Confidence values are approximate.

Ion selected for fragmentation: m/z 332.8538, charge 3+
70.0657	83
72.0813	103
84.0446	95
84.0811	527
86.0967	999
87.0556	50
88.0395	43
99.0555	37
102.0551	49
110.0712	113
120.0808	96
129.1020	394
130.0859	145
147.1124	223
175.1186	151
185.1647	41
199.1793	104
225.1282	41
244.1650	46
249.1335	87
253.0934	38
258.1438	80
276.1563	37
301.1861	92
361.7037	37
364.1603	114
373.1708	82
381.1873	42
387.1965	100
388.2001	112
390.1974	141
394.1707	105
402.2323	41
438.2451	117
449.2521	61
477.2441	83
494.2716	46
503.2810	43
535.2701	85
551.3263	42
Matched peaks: imm. L/I at 86.0967, imm. K-NH3 at 84.0811, y(1)-H2O at 129.1020, y(1) at 147.1124, y(1)-NH3 at 130.0859, y(3) at 390.1974, b(3)-NH3 at 364.1603, imm. H at 110.0712, imm. E-H2O at 84.0446, b(2)-NH3 at 249.1335, b(4)-NH3 at 477.2441, y(3)-NH3 at 373.1708, y(2)-H2O at 258.1438, imm. N at 87.0556, imm. E at 102.0551, b(4) at 494.2716, imm. D at 88.0395, y(4) at 503.2810, b(3) at 381.1873, internal HD at 253.0934, y(2) at 276.1563
Matches:
- KHDLINEK | 99%
Modifications: none; Mass error: -0.4 ppm; Backbone bonds with an ion: 5 of 7; Source protein: Serine/threonine-protein phosphatase 2B catalytic subunit A2 (CMP2, P14747); Protein positions: 564-571; Taxon: Saccharomyces cerevisiae; Measured neutral mass: 995.540 Da; Stretches of unproven order: K1-D3

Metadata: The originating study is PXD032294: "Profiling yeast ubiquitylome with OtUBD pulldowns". The sample derives from Saccharomyces cerevisiae. The sample: material: whole cell lysate, affinity pulldown eluate; medium: YPD; time: mid-exponential phase. Peptides were produced with trypsin as the protease. Note that the instrument was Q Exactive.